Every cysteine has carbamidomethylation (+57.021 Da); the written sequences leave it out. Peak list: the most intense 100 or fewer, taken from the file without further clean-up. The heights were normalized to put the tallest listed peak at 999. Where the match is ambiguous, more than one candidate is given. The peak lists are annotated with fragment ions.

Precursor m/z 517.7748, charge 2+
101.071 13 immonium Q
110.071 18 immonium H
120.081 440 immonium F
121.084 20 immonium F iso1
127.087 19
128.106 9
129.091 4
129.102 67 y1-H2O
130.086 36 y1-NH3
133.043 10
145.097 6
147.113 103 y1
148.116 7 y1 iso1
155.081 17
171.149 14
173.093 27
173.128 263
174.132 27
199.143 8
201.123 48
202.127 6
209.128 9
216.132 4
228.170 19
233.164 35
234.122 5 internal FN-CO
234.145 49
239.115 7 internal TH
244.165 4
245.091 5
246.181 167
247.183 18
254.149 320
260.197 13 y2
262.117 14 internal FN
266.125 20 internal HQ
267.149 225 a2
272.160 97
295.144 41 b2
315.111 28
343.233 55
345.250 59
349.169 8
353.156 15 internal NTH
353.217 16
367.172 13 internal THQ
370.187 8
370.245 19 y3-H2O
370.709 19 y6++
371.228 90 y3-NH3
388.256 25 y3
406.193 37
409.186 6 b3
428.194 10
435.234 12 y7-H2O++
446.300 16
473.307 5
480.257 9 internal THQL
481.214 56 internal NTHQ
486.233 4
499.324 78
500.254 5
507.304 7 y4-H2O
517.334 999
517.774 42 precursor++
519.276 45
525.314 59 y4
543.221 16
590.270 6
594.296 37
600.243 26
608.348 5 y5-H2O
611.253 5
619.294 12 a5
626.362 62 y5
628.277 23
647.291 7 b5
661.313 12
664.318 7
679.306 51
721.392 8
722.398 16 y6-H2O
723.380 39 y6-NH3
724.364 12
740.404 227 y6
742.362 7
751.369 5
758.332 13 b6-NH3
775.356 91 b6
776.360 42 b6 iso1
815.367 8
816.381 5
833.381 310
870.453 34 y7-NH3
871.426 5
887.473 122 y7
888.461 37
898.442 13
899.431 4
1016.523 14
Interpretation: FFNTHQLK
How sure: 99%
Modifications: none
Chemical formula: C49H71N13O12
Precursor error: +0.5 ppm
Matched intensity: 40%
Residues whose order the peaks leave open: none

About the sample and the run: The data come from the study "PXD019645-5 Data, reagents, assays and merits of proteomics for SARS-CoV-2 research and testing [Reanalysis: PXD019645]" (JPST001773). Digestion of the proteins employed trypsin. Spectra from Orbitrap Fusion Lumos.